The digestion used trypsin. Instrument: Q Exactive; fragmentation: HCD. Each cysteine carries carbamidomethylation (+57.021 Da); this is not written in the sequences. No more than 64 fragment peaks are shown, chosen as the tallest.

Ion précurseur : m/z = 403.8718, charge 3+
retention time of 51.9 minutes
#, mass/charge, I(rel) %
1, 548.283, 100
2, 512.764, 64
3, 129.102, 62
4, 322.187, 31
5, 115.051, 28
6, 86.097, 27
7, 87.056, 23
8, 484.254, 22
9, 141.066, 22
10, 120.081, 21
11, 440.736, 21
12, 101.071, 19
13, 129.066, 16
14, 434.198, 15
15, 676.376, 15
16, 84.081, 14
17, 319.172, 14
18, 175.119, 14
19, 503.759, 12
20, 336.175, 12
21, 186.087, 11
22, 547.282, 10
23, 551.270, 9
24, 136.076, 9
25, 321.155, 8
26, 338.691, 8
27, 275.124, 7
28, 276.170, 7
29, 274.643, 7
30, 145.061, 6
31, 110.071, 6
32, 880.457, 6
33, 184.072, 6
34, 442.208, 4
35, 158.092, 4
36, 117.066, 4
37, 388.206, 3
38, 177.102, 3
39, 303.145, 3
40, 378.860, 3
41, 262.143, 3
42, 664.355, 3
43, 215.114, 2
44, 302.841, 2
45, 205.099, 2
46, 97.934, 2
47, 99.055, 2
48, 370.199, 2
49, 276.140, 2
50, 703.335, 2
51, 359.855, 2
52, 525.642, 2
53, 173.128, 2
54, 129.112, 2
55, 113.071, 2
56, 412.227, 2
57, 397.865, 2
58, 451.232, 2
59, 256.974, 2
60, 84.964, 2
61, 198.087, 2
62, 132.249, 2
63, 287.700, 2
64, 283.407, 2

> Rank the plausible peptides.
GGAGSGFKPEFR
Confidence: 99%
Alternative assignments: none

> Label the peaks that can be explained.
{"84.081": "immonium K-17", "87.056": "a2", "101.071": "internal GA-28", "115.051": "b2", "117.066": "internal GS-28", "120.081": "immonium F", "129.066": "internal GA", "129.112": "immonium R", "145.061": "internal GS", "158.092": "a3", "175.119": "y1", "177.102": "internal GF-28", "186.087": "b3", "205.099": "internal GF", "274.643": "y4^2", "276.170": "internal FK", "322.187": "y2", "338.691": "y5^2", "397.865": "parent-18^3", "412.227": "y6^2", "434.198": "y3-17", "440.736": "y7^2", "451.232": "y3", "484.254": "y8^2", "503.759": "y9-18^2", "512.764": "y9^2", "548.283": "y4", "676.376": "y5", "880.457": "y7"}

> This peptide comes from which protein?
Plectin/eS10 N-terminal domain-containing protein (NEMVEDRAFT_v1g239161, A7RLM9), residues 138 to 149.

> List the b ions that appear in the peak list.
b2 and b3.